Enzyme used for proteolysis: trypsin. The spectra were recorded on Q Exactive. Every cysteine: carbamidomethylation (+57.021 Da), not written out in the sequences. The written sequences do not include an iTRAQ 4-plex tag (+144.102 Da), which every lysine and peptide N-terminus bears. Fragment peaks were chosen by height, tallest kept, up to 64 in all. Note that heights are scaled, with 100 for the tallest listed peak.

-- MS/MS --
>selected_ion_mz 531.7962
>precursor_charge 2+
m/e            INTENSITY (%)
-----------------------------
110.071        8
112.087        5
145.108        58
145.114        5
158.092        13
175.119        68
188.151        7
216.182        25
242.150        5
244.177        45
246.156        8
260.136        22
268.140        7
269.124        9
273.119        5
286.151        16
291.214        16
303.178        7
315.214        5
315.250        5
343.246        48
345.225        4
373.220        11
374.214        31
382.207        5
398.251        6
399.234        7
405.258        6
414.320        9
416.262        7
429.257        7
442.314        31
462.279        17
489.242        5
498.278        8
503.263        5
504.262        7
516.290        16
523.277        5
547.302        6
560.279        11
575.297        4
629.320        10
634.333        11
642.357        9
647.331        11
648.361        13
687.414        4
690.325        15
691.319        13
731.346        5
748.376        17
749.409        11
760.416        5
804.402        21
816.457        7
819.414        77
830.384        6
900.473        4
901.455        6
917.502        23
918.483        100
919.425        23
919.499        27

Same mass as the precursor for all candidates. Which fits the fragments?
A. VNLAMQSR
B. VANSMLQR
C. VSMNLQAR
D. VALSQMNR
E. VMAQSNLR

B, peptide VANSMLQR.

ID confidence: firm
Matched peaks: imm(R-NH3) = 112.09, whole tag = 145.11, y1-NH3 = 158.09, y1 = 175.12, a1 = 216.18, b1 = 244.18, int ANS = 273.12, y2-NH3 = 286.15, y2 = 303.18, b2 = 315.21, y3-H2O = 398.25, y3-NH3 = 399.23, y3 = 416.26, b3 = 429.26, b4-H2O = 498.28, b4 = 516.29, precursor-NH3^2 = 523.28, y4 = 547.30, b5-H2O = 629.32, y5 = 634.33, b5 = 647.33, y6-NH3 = 731.35, y6 = 748.38, b6 = 760.42, y7 = 819.41